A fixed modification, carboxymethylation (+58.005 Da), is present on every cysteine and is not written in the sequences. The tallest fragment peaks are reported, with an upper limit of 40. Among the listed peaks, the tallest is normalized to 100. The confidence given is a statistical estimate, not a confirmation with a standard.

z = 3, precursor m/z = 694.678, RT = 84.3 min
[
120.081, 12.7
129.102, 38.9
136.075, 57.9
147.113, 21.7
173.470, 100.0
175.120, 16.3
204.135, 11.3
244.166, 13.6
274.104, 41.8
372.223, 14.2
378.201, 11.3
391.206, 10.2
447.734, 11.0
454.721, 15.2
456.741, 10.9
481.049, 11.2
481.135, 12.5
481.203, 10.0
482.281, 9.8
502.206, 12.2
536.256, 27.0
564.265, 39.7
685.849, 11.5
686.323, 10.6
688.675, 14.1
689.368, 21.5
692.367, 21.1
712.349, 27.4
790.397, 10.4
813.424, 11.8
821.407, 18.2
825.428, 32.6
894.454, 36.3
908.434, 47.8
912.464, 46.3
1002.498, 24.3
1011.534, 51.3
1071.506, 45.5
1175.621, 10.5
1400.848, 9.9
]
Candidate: (+42.01)-ACARPLISVYSEKGESSGK
ID confidence: 99%
Next best: -
PTMs: acetylation on the N-terminus | Calculated mass: 2081.0099 Da | Cleavages seen: 12 of 18 | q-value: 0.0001 | Species: Homo sapiens | Order not fixed by the main ion series: A1-R4, P5-L6, G14-E15
Peak annotations: 129.102 y1-H2O, 136.075 imm(Y), 147.113 y1, 204.135 y2, 274.104 internal-GES, 378.201 y4, 447.734 b8-H2O^2, 454.721 y9^2, 456.741 b8^2, 502.206 b4, 536.256 y10^2, 564.265 y6, 685.849 y13^2, 688.675 p-H2O^3, 692.367 y7, 712.349 b6, 821.407 y8, 825.428 b7, 894.454 b8-H2O, 908.434 y9, 912.464 b8, 1011.534 b9, 1071.506 y10

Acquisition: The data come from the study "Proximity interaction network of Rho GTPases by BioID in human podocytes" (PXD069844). Sampled organism(s): Homo sapiens. Sample details: material: immortalized podocytes, streptavidin pulldown; treatment: BioID bait Rac1; genotype: nucleotide-free mutant. The digestion used trypsin. Data were collected on Orbitrap Fusion.